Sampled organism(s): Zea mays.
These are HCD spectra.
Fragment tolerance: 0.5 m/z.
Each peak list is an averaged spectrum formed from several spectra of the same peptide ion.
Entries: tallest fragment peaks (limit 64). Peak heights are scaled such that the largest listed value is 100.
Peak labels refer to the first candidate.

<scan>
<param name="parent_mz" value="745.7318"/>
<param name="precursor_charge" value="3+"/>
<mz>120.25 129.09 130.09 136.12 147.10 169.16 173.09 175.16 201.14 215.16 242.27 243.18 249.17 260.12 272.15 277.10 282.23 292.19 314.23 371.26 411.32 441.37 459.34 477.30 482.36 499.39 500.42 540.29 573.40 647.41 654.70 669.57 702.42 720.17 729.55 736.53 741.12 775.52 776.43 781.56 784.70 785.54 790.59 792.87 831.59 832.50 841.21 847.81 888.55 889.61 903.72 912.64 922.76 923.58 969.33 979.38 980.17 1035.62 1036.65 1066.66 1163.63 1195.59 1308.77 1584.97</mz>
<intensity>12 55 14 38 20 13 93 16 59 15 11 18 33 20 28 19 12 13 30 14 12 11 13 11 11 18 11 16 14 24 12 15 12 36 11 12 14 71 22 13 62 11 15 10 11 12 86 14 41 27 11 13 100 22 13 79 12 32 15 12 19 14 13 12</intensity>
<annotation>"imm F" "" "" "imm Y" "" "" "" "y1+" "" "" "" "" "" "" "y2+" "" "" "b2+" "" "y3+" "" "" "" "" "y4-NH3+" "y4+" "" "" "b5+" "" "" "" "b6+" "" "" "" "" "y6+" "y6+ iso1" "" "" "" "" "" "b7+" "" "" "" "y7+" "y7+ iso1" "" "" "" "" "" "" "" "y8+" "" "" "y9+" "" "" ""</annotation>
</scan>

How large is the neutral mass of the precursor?
From (m/z − 1.00728) × 3 we get 2234.174 Da.

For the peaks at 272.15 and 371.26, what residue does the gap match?
Gap of 99.11 observed, consistent with residue mass 99.07 for valine (V).

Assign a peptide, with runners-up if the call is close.
1) YKPAIEELQQFLEFQVPR | confident, 99%